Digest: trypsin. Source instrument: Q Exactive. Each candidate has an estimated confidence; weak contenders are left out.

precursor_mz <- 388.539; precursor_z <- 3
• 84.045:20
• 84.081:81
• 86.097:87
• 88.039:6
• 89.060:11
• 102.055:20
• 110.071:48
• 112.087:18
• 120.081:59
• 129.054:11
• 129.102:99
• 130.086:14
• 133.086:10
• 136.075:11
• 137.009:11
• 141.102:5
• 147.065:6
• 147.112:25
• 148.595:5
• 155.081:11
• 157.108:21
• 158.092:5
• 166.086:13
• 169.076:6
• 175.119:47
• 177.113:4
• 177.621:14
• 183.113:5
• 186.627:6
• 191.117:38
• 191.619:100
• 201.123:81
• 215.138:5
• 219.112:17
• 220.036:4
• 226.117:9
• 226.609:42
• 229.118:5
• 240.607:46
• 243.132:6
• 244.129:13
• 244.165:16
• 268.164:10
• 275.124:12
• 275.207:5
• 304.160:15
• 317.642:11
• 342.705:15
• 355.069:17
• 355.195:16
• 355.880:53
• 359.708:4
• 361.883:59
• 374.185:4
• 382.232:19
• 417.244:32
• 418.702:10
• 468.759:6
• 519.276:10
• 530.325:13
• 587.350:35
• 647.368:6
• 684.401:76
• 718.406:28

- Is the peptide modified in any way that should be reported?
  Yes. Present: phosphorylation on S3.

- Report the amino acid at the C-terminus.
  The residue is arginine (R).

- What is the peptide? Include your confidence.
    RRS(ph)PGLLER (prob. 99%)

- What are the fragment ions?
  b3-H3PO4++ 191.619, imm(L/I) 86.097, y6 684.401, parent-H3PO4+++ 355.880, y1 175.119, b3++ 240.607, y5 587.350, y3 417.244, b2++ 157.108, imm(E-H2O) 84.045, imm(E) 102.055, b3-H3PO4 382.232, imm(R-NH3) 112.087, y2 304.160, y6++ 342.705, y4 530.325, b5++ 317.642, internal PGL 268.164, b2-NH3++ 148.595, y1-NH3 158.092, b6++ 374.185

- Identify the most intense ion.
  m/z 191.619: b3-H3PO4++, the first 3 residues (RRS), charge 2+ after loss of phosphoric acid.

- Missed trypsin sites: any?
  Yes; the enzyme missed 2, after R1 and R2.

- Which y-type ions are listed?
  y1, y2, y3, y4, y5 and y6.

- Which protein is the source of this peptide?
  Ankyrin repeat domain-containing protein 34A (Ankrd34a, Q5BJT1, Rattus norvegicus), residues 397 to 405 (other genes whose proteins hold it: 1).